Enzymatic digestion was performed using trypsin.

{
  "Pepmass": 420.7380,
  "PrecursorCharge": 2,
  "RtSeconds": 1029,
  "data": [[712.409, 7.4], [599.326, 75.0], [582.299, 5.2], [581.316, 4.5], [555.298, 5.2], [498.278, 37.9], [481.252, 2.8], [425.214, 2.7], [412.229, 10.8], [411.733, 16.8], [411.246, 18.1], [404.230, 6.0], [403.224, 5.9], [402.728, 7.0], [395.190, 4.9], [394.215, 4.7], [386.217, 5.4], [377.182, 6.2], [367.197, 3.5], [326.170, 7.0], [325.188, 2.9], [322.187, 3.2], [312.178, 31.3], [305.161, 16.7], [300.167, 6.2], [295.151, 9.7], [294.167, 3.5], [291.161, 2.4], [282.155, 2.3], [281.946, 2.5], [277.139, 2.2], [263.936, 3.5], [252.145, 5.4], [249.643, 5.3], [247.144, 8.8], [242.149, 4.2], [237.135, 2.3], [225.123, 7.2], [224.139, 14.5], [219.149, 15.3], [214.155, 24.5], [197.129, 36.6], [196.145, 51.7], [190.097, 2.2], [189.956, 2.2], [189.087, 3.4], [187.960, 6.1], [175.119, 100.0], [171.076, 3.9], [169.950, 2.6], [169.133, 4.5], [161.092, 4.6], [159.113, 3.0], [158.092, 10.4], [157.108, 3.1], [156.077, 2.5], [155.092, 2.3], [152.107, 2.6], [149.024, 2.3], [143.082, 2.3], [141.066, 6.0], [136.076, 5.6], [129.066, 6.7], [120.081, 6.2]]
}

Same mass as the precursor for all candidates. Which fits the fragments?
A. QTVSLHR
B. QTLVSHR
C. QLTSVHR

The answer is C, QLTSVHR. A count of matched b and y ions gives 3 for A, 5 for B and 9 for C.

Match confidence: confident
Fragment matches: y1-H2O (157.11), y1-NH3 (158.09), internal-TS-CO (161.09), internal-TS-H2O (171.08), y1 (175.12), internal-TS (189.09), a2 (214.16), b2-H2O (224.14), b2-NH3 (225.12), internal-VH (237.14), b2 (242.15), y4++ (249.64), y5-H2O++ (291.16), y2-H2O (294.17), y2-NH3 (295.15), y5++ (300.17), y2 (312.18), b3-H2O (325.19), b3-NH3 (326.17), y3-NH3 (394.22), y3 (411.25), precursor-H2O++ (411.73), precursor-NH3++ (412.23), internal-TSVH (425.21), y4-NH3 (481.25), y4 (498.28), y5-H2O (581.32), y5-NH3 (582.30), y5 (599.33), y6 (712.41)